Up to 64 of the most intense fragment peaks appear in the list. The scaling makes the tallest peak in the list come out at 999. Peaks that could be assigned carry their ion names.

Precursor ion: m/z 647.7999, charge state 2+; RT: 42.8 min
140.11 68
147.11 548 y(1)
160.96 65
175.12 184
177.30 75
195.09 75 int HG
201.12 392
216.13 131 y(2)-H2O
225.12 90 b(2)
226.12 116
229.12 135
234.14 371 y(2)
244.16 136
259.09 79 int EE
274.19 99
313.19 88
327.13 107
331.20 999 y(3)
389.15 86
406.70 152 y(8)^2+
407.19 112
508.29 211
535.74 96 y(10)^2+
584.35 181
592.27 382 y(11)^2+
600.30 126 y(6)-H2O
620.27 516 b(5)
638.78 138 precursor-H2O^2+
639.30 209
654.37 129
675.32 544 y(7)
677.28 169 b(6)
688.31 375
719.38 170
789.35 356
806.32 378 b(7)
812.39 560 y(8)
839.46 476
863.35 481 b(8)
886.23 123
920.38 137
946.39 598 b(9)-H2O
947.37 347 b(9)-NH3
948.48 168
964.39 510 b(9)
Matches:
* (-17.03)-QLEEHGEGTPSK - 99%
PTMs: cyclisation to pyroglutamate on the N-terminus; Molecular formula: C54H83N15O22; Precursor mass error: +1.2 ppm; Matched intensity: 63%; Backbone bonds with an ion: 10 of 11; Source protein: 28S rRNA (cytosine-C(5))-methyltransferase (Nsun5, A6J0D2); Residues: 315-326; Organism: Rattus norvegicus; Neutral mass: 1293.585 Da; Residues whose order the peaks leave open: none

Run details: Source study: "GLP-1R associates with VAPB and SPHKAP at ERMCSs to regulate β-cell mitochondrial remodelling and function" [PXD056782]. Taxonomy: Rattus norvegicus. The protein sample was treated with trypsin for digestion. Fragmentation was carried out by HCD, with Q Exactive as the instrument.